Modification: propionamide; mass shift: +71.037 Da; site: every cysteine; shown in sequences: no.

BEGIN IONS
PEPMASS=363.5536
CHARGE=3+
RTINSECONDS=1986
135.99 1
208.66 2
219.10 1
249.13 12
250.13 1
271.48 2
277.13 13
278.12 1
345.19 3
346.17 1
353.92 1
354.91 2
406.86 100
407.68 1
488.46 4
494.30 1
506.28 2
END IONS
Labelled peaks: y3^2 208.66, y7^2 406.86, y8^2 488.46, b2 277.13, a2 249.13
Rank 1: IYPAIDIKR
Match probability: 0.90
Lower-ranked matches: none found
PTMs: none
Chemical formula: C51H85N13O13
Calculated mass: 1087.6390 Da
Share of listed intensity explained: 89%
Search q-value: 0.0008
Order not shown by the fragments: P3-D6, I7-R9

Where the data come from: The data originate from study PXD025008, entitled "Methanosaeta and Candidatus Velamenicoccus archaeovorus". Sample conditions: run type: fraction series; organism: Methanosaeta and Candidatus Velamenicoccus archaeovorus (enrichment culture); material: cells; medium: methanogenic medium with limonene as carbon source; extract: 10 000 S pellet (10kS cells); fraction: gel slice 02. enzyme=trypsin. Spectra were recorded on LTQ Orbitrap Velos using CID fragmentation. Expect fragment mass errors of up to 0.5 m/z.